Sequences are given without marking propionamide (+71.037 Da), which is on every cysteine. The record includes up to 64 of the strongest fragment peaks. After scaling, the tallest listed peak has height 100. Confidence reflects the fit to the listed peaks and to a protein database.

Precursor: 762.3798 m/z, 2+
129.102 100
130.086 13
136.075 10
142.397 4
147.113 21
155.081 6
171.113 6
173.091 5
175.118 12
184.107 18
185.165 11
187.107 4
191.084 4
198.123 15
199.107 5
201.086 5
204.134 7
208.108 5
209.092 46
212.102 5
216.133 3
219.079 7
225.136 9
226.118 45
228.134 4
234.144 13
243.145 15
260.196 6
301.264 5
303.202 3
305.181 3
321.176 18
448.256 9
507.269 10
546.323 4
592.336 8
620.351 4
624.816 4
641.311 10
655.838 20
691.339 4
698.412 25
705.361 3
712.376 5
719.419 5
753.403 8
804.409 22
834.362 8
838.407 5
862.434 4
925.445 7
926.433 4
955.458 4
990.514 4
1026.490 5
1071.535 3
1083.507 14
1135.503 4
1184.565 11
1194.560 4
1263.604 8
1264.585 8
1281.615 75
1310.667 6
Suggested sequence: NKPTGTSFQDGMLK (99%)
Elemental formula: C65H106N18O22S
Mass error: +0.0 ppm
Share of listed intensity explained: 49%
Cleavages seen: 11 of 13
Measured neutral mass: 1522.745 Da
Marked peaks: [(129.102, "y1-H2O"), (1281.615, "y12"), (226.118, "b2-NH3"), (147.113, "y1"), (243.145, "b2"), (1083.507, "y10"), (130.086, "y1-NH3"), (1184.565, "y11"), (641.311, "y12^2+"), (225.136, "b2-H2O"), (448.256, "y4"), (1263.604, "y12-H2O"), (1264.585, "b12"), (925.445, "y8"), (260.196, "y2"), (1026.490, "y9"), (838.407, "y7"), (691.339, "y6"), (705.361, "y13^2+")]

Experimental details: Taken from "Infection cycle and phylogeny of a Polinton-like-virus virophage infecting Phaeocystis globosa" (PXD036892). Sample details: method: Q Exactive HF. Digestion was done with trypsin. The fragments were produced by HCD.